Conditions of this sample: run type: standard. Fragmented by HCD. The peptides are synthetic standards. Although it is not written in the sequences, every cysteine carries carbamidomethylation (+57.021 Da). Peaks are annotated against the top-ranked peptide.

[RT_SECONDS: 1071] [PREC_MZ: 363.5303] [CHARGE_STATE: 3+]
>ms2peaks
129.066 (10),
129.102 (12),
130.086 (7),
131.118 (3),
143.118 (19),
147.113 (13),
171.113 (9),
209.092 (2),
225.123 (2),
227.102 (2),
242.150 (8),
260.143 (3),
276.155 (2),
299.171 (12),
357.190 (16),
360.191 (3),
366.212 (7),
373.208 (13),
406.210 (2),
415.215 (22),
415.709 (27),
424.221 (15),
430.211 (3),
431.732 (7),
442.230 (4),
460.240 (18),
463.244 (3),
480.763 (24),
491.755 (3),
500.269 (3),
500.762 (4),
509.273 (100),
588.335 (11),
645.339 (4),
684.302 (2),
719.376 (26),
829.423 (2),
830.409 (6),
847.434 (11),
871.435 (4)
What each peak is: 147.113 is y1 +K; 276.155 is y2 +E; 373.208 is y3 +P; 460.240 is y4 +S; 588.335 is y5 +K; 719.376 is y6 +M; 360.191 is y6^2; 847.434 is y7 +Q; 424.221 is y7^2; 480.763 is y8^2 +L; 509.273 is y9^2 +G; 129.066 is b2 +AG; 242.150 is b3 +L; 129.102 is y1-H2O; 130.086 is y1-NH3; 442.230 is y4-H2O; 829.423 is y7-H2O; 830.409 is y7-NH3; 415.215 is y7-H2O^2; 415.709 is y7-NH3^2; 500.269 is y9-H2O^2; 500.762 is y9-NH3^2; 143.118 is int. GL-CO; 171.113 is int. GL; 209.092 is int. PE-H2O; 227.102 is int. PE; 260.143 is int. MK; 299.171 is int. GLQ; 430.211 is int. GLQM
Candidate: AGLQMKSPEK - 99%
Mods: none
Formula: C46H81N13O15S
Mass error: -0.5 ppm
Share of listed intensity explained: 88%
Neutral mass: 1087.569 Da